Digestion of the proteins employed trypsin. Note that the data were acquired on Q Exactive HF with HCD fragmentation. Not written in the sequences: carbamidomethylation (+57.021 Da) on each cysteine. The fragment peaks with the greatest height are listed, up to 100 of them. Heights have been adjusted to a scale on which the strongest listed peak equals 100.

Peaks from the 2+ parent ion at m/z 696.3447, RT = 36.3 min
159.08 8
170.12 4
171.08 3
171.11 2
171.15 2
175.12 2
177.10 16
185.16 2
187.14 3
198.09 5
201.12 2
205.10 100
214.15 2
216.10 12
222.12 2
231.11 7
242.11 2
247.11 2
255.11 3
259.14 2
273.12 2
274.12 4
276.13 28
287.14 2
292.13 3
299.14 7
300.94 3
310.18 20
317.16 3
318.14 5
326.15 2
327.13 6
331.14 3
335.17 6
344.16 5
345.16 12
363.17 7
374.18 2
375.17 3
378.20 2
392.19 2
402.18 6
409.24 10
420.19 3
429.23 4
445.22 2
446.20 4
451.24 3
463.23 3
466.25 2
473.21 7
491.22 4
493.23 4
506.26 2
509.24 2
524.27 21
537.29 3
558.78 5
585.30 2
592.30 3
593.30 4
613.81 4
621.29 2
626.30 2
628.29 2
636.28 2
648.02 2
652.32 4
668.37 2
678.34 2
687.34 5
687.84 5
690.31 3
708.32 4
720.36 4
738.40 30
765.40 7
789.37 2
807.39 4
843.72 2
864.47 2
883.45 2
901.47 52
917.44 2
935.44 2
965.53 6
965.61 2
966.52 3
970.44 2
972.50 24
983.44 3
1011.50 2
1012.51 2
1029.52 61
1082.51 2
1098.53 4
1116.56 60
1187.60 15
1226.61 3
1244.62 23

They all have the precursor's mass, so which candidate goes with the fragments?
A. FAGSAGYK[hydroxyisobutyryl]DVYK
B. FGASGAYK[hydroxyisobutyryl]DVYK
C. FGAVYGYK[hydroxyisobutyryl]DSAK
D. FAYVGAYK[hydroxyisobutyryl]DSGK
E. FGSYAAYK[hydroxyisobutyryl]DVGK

B, which is FGASGAYK[hydroxyisobutyryl]DVYK.

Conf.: probable
Peaks accounted for: y2 310.18, y3 409.24, y4 524.27, y5 738.40, y6 901.47, y6^2+ 451.24, y7 972.50, y8 1029.52, y9 1116.56, y9^2+ 558.78, y10 1187.60, y11 1244.62, b2 205.10, b3 276.13, b4 363.17, b5 420.19, b6 491.22, b9 983.44, b10 1082.51, y4-H2O 506.26, y8-H2O 1011.50, y10-H2O^2+ 585.30, y11-H2O 1226.61, y11-H2O^2+ 613.81, b4-H2O 345.16, b5-H2O 402.18, b6-H2O 473.21, b7-H2O 636.28, a2 177.10, a4 335.17, a5 392.19, a6 463.23, p-H2O^2+ 687.34, internal-AS 159.08, internal-GAS-H2O 198.09, internal-GAS 216.10, internal-GASG 273.12, internal-ASGA 287.14, internal-GAY 292.13, internal-YK[hydroxyisobutyryl] 378.20, internal-K[hydroxyisobutyryl]DV 429.23, internal-YK[hydroxyisobutyryl]D 493.23, internal-YK[hydroxyisobutyryl]DV 592.30, p-H2O^2+ isotope 687.84, y8-H2O isotope 1012.51